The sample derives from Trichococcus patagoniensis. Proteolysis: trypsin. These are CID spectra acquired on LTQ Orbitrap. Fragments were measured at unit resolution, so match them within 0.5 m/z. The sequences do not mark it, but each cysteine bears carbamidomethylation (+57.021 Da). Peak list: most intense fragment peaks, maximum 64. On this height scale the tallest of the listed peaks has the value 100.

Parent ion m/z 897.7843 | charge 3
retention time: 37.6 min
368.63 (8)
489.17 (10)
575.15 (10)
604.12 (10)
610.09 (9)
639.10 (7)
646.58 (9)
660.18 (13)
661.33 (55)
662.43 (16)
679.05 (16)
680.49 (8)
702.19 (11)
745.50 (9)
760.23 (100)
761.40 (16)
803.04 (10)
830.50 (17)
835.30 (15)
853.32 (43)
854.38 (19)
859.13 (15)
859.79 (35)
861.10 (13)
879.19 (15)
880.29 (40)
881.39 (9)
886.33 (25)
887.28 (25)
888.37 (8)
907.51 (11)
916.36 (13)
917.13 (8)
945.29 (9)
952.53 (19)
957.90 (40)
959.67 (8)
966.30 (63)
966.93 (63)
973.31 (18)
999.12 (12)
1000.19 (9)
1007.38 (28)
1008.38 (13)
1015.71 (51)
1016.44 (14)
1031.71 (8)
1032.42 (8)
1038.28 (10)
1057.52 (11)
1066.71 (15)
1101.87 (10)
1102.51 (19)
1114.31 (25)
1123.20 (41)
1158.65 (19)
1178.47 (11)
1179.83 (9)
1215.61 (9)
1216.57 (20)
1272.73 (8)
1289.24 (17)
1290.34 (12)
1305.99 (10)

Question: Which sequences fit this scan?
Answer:
  IGYINDQDIKELSDNNVVGDINSR (confidence 99%)

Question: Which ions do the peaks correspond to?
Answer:
489.17: y4
604.12: y5
661.33: y6
760.23: y7
859.13: y8
973.31: y9
830.50: y15^2+
1123.20: y20^2+
1179.83: y21^2+
1032.42: b9
745.50: b13^2+
803.04: b14^2+
859.79: b15^2+
966.93: b17^2+
1015.71: b18^2+
1101.87: b20^2+
1158.65: b21^2+
1215.61: b22^2+
702.19: y13^2+ or b12^2+
662.43: y6 M+1
761.40: y7 M+1

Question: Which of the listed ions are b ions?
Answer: b9, b13, b14, b15, b17, b18, b20, b21 and b22.

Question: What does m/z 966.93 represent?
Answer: The signal at m/z 966.93 is annotated b17^2+: the first 17 residues (IGYINDQDIKELSDNNV), charge 2+.

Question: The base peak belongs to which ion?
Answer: For m/z 760.23, the assignment is y7: the last 7 residues (VGDINSR), charge 1+.

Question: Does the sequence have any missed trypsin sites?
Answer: 1, namely after K10.